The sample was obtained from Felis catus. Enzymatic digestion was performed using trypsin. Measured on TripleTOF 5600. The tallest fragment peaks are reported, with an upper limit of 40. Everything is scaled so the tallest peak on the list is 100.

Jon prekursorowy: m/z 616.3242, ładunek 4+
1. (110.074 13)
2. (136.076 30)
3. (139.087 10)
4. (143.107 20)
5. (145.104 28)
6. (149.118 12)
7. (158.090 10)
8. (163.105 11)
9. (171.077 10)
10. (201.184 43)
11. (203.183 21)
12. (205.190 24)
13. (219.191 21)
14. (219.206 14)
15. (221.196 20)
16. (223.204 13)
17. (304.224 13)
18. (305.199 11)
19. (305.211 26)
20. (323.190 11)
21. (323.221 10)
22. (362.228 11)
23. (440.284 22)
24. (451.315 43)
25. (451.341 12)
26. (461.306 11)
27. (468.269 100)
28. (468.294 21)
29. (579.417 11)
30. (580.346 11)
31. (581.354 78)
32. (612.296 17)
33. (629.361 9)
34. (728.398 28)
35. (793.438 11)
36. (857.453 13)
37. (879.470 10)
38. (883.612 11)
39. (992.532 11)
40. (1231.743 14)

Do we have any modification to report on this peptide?
Yes, it carries an iTRAQ 8-plex tag on the N-terminus, oxidation on M3, an iTRAQ 8-plex tag on K11 and an iTRAQ 8-plex tag on K12.

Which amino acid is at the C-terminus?
K = lysine.

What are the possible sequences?
[iTRAQ8plex]-YLM[Oxidation]EEDEDAYK[iTRAQ8plex]K[iTRAQ8plex]
ID confidence: almost certain, 99%

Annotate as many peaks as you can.
mz,ion
468.269,b1
581.354,b2
451.315,y1
136.076,Y immonium
728.398,b3
305.211,tag ion
440.284,a1
857.453,b4
883.612,y2
793.438,b4-CH4SO

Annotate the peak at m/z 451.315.
What appears at m/z 451.315 is y1, namely the last residue (K), charge 1+.